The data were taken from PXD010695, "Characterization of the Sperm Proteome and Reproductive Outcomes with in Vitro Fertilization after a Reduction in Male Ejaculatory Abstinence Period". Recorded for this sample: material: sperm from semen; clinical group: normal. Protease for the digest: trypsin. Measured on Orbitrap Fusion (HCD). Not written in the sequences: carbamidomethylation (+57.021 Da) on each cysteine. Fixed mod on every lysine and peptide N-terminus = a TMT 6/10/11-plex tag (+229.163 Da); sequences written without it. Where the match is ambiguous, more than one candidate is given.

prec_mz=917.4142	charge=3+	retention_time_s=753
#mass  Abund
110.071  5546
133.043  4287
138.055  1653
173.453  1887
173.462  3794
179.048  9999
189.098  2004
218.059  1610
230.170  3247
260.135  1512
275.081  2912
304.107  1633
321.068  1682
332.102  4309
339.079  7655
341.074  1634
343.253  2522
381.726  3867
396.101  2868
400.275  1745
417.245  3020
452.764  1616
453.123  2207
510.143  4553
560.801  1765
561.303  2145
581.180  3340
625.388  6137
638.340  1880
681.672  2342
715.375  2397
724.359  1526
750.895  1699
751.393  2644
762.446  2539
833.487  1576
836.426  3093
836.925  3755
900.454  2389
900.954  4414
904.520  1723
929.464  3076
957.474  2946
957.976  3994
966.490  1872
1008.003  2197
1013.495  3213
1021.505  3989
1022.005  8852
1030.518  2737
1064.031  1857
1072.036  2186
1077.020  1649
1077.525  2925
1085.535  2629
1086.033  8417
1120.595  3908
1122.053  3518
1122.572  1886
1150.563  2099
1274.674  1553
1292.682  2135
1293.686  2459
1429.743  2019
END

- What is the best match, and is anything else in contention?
  IGPQHAATN(deam)ATHAGNQGGQQAGGGCC - almost certain

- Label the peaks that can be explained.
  {"110.071": "immonium H", "133.043": "immonium C(cam)", "179.048": "y1", "218.059": "int. GC", "230.170": "tag ion", "275.081": "int. GGC", "321.068": "y2-H2O", "332.102": "int. GGGC", "339.079": "y2", "343.253": "b1", "381.726": "b5²⁺", "396.101": "y3", "400.275": "b2", "417.245": "b6²⁺", "452.764": "b7²⁺", "453.123": "y4", "510.143": "y5", "560.801": "b9²⁺", "561.303": "b9²⁺ iso1", "581.180": "y6", "625.388": "b4", "715.375": "b12²⁺", "750.895": "b13²⁺", "751.393": "b13²⁺ iso1", "762.446": "b5", "833.487": "b6", "836.426": "b15²⁺", "836.925": "b15²⁺ iso1", "900.454": "b16²⁺", "900.954": "b16²⁺ iso1", "904.520": "b7", "957.474": "b18²⁺", "957.976": "b18²⁺ iso1", "1021.505": "b19²⁺", "1022.005": "b19²⁺ iso1", "1077.020": "b20-NH3²⁺", "1077.525": "b20-NH3²⁺ iso1", "1085.535": "b20²⁺", "1120.595": "b9", "1274.674": "b11-H2O", "1292.682": "b11", "1293.686": "b11 iso1", "1429.743": "b12"}

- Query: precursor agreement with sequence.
  Computed m/z 917.4155, giving -1.5 ppm error.

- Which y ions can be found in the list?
  y1, y2, y3, y4, y5 and y6.